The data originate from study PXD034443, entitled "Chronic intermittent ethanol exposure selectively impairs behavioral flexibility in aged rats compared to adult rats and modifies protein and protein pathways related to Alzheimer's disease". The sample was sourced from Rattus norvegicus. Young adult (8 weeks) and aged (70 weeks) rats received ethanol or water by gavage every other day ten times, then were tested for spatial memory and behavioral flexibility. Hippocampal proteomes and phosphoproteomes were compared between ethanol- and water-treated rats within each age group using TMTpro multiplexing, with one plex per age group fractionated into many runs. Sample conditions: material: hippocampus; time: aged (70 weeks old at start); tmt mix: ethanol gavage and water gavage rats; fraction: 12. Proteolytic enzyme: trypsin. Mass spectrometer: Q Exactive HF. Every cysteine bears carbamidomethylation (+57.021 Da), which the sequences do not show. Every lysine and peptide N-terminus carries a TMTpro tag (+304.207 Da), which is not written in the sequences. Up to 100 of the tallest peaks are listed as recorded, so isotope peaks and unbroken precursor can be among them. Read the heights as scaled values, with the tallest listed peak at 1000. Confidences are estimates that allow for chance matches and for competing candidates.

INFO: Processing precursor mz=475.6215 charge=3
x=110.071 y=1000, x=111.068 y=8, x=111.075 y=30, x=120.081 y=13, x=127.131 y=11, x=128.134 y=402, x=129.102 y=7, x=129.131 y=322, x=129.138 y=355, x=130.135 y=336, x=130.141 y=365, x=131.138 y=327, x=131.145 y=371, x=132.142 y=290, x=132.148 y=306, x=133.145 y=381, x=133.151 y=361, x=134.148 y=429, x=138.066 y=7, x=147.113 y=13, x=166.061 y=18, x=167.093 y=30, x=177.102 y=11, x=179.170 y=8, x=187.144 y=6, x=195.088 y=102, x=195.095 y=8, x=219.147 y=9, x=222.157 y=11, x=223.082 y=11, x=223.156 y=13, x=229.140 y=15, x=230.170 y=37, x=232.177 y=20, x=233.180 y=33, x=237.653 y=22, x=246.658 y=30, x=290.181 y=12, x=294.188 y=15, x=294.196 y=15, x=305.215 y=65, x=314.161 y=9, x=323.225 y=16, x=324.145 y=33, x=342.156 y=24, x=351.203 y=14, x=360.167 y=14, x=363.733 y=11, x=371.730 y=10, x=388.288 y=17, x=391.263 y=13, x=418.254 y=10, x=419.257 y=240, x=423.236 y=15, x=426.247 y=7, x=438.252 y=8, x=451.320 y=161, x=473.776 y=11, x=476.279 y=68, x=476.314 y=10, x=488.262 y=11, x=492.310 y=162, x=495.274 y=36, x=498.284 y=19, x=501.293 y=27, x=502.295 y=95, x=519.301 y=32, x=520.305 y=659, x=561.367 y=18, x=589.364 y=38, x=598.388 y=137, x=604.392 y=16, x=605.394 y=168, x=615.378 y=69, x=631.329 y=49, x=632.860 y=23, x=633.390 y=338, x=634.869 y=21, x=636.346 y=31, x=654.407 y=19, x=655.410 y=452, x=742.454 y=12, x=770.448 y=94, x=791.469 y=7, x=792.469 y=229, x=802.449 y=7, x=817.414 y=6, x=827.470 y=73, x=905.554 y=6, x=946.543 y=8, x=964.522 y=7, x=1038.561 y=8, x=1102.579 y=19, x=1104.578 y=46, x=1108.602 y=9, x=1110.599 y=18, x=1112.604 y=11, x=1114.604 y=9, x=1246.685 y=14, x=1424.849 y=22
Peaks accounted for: 110.071 -> imm(H), 111.075 -> imm(H) isotope, 120.081 -> imm(F), 127.131 -> tag reporter, 128.134 -> tag reporter, 129.131 -> tag reporter, 129.138 -> tag reporter, 130.135 -> tag reporter, 130.141 -> tag reporter, 131.138 -> tag reporter, 131.145 -> tag reporter, 132.142 -> tag reporter, 132.148 -> tag reporter, 133.145 -> tag reporter, 133.151 -> tag reporter, 134.148 -> tag reporter, 167.093 -> int(HG-CO), 195.088 -> int(HG), 305.215 -> tag ion, 342.156 -> int(HGF), 391.263 -> a1, 419.257 -> b1, 451.320 -> y1, 492.310 -> a2, 502.295 -> b2-H2O, 520.305 -> b2, 598.388 -> y2, 605.394 -> a3, 615.378 -> b3-H2O, 633.390 -> b3, 655.410 -> y3, 742.454 -> a4, 770.448 -> b4, 792.469 -> y4, 827.470 -> b5, 905.554 -> y5, 1424.849 -> p
Candidates, best first:
* NTIHGFK: 0.99
Molecular formula: C53[13C]14H107N13[15N]4O16 | Theoretical neutral mass: 1423.8433 Da | Mass error: -0.4 ppm | Matched intensity: 89% | Cleavages seen: 6 of 6 | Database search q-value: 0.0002 | Observed mass: 1423.843 Da | Order not shown by the fragments: none